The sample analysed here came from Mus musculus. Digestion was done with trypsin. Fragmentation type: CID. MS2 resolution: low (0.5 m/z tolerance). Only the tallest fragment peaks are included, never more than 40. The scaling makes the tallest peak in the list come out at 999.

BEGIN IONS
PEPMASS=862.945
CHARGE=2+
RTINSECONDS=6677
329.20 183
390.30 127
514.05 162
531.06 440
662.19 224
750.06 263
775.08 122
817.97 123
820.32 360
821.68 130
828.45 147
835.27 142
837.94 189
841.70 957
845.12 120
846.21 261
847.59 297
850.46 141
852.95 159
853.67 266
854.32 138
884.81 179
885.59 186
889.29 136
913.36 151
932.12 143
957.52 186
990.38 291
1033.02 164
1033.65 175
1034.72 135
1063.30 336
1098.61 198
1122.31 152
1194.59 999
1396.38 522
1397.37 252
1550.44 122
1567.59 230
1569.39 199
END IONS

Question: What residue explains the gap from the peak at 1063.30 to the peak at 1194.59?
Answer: Observed difference: 131.29. Matching residue: methionine (M). Residue mass: 131.04.

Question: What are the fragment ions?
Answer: b1 at 329.20; y4-NH3 at 514.05; y4 at 531.06; y5 at 662.19; b5 at 750.06; y6 at 775.08; a6 at 835.27; b6-H2O or y7-NH3 at 845.12; precursor-H2O^2 at 853.67; b8 at 1063.30; y9 at 1122.31; b9 at 1194.59; y12 at 1396.38; y12+i at 1397.37; b12 at 1550.44

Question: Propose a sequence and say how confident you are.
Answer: [TMT6plex]-VGGC[Carbamidomethyl]FLSLMPQMR
Match probability: 99%

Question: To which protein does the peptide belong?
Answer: Rho guanine nucleotide exchange factor 7 (Arhgef7, Q9ES28), residues 325 to 337.